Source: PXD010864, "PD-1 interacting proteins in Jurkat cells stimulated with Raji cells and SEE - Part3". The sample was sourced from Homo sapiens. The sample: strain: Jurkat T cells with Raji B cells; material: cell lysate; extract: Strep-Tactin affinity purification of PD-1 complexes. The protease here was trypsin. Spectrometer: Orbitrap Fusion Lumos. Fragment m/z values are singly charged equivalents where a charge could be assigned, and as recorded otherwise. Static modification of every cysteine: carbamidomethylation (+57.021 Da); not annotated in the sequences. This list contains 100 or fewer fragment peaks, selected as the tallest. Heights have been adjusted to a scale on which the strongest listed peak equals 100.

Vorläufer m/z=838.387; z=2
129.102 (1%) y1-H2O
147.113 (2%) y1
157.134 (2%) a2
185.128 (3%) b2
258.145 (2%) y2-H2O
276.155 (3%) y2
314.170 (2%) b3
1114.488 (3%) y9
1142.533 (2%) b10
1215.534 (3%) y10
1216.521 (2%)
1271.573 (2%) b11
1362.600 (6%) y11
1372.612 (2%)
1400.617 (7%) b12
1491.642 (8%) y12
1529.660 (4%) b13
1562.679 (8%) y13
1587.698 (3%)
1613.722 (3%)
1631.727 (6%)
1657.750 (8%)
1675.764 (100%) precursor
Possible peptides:
1) IAEFTTNLTEEEEK and a sodium ion in place of a proton (+21.982 Da), position not fixed by the fragments, 0.90
Source protein: Myosin-9 (MYH9, P35579) | Residues: 1001-1014 | Protein's organism: Homo sapiens | Measured neutral mass: 1674.759 Da